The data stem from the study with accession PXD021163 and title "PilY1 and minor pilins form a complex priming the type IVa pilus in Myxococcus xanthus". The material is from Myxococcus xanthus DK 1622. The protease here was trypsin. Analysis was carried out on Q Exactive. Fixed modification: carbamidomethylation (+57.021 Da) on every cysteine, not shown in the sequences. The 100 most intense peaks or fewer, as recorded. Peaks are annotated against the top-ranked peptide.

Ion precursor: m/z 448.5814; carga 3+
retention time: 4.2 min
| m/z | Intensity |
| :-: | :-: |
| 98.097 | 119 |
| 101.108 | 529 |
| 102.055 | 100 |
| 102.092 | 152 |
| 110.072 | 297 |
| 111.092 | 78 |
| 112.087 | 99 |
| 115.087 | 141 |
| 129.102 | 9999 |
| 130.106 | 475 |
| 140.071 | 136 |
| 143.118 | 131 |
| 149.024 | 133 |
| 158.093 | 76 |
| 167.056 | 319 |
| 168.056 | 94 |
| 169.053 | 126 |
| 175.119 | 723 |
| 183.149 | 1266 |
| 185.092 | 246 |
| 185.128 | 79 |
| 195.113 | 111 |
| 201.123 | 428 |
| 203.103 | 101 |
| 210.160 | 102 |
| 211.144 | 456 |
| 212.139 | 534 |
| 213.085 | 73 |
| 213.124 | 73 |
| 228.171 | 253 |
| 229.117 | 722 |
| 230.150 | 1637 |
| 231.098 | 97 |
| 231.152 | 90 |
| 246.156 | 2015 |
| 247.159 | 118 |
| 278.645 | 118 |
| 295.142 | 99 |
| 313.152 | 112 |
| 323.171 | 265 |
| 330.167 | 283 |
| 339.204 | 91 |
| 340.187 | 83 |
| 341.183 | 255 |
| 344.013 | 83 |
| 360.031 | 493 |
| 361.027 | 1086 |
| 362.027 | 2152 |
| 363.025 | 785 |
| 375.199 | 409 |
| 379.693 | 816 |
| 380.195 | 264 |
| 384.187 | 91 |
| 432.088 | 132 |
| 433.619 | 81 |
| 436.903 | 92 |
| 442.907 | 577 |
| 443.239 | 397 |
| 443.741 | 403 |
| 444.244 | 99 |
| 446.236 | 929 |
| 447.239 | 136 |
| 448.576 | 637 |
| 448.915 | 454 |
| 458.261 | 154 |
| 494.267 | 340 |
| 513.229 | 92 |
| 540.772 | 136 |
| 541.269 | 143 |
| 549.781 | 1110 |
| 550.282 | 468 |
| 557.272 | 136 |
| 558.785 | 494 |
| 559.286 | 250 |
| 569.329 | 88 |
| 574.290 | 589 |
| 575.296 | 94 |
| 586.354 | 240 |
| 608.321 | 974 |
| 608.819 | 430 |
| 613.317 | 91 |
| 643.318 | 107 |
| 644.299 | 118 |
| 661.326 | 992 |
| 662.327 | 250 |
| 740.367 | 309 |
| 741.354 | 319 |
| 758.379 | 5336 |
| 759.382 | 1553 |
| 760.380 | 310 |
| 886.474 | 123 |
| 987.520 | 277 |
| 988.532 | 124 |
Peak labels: 175.119 = y1 +R, 246.156 = y2 +A, 375.199 = y3 +E, 446.236 = y4 +A, 574.290 = y5 +Q, 661.326 = y6 +S, 758.379 = y7 +P, 379.693 = y7++, 886.474 = y8 +K, 443.741 = y8++, 987.520 = y9 +T, 494.267 = y9++, 558.785 = y10++ +E, 608.321 = y11++ +V, 228.171 = b2 +KV, 458.261 = b4 +ET, 586.354 = b5 +K, 158.093 = y1-NH3, 557.272 = y5-NH3, 278.645 = y5-H2O++, 643.318 = y6-H2O, 644.299 = y6-NH3, 740.367 = y7-H2O, 741.354 = y7-NH3, 549.781 = y10-H2O++, 210.160 = b2-H2O, 211.144 = b2-NH3, 339.204 = b3-H2O, 340.187 = b3-NH3, 569.329 = b5-NH3, 101.108 = a1, 442.907 = p-NH3+++, 185.092 = PS internal, 201.123 = VE-CO internal, 203.103 = ET-CO internal, 212.139 = TK-H2O internal, 213.085 = ET-H2O internal, 229.117 = VE internal, 230.150 = TK internal, 231.098 = ET internal, 295.142 = PSQ-H2O internal, 313.152 = PSQ internal, 330.167 = VET internal, 384.187 = PSQA internal, 513.229 = PSQAE internal, 102.055 = Imm-E, 112.087 = Imm-R-NH3, 231.152 = TK internal iso1, 247.159 = y2 iso1, 380.195 = y7++ iso1, 443.239 = p-NH3+++ iso1, 444.244 = y8++ iso1, 447.239 = y4 iso1, 550.282 = y10-H2O++ iso1, 559.286 = y10++ iso1, 575.296 = y5 iso1, 608.819 = y11++ iso1, 662.327 = y6 iso1, 759.382 = y7 iso1, 760.380 = y7 iso2, 988.532 = y9 iso1
ID: KVETKPSQAEAR (0.99)
Modified residues: none | Elemental formula: C56H98N18O20 | Monoisotopic mass: 1342.7205 Da | Mass error: +1.4 ppm | Explained intensity: 58% | Cleavages seen: 11 of 11 | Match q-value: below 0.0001 | From protein: DUF2058 family protein (MXAN_1417, Q1DCE9) | Location: 21-32 | Species: Myxococcus xanthus | Observed mass: 1342.722 Da